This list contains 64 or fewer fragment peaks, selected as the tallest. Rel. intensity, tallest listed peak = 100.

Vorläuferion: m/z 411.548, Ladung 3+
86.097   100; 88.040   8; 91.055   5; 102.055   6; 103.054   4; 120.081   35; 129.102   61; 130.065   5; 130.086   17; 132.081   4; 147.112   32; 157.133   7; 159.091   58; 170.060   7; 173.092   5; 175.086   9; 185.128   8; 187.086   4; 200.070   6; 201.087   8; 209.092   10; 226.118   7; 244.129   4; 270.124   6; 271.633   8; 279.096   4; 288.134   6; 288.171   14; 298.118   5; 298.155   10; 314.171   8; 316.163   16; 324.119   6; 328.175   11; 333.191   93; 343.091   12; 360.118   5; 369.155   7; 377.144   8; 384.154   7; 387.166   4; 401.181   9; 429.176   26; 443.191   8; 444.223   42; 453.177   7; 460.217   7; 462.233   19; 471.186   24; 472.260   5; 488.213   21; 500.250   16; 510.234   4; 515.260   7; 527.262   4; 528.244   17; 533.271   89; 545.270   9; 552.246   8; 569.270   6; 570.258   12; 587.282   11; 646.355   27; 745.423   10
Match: N(-17.03)FDKVLAEWK (prob. 70%); none of these (prob. 30%)
Neutral mass: 1231.622 Da
Fragment annotation:
  147.112 y1
  333.191 y2
  462.233 y3
  533.271 y4
  646.355 y5
  745.423 y6
  360.118 b3
  488.213 b4
  587.282 b5
  129.102 y1-H2O
  130.086 y1-NH3
  316.163 y2-NH3
  444.223 y3-H2O
  515.260 y4-H2O
  343.091 b3-NH3
  471.186 b4-NH3
  569.270 b5-H2O
  570.258 b5-NH3
  460.217 a4
  157.133 internal-LA-CO
  173.092 internal-AE-CO
  185.128 internal-LA
  201.087 internal-AE
  244.129 internal-DK
  314.171 internal-LAE
  369.155 internal-AEW-H2O
  387.166 internal-AEW
  500.250 internal-LAEW
  86.097 Imm-L/I
  88.040 Imm-D
  102.055 Imm-E
  120.081 Imm-F
  159.091 Imm-W

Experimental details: The sample derives from Mus musculus. Tissue proteins run briefly into an SDS-PAGE gel, single band excised, trypsin digested; label-free shotgun LC-MS/MS on a Q Exactive HF; Mascot search against mouse SwissProt. The peptides come from proteins digested with trypsin. The measurements used Q Exactive HF as the mass spectrometer and HCD for fragmentation.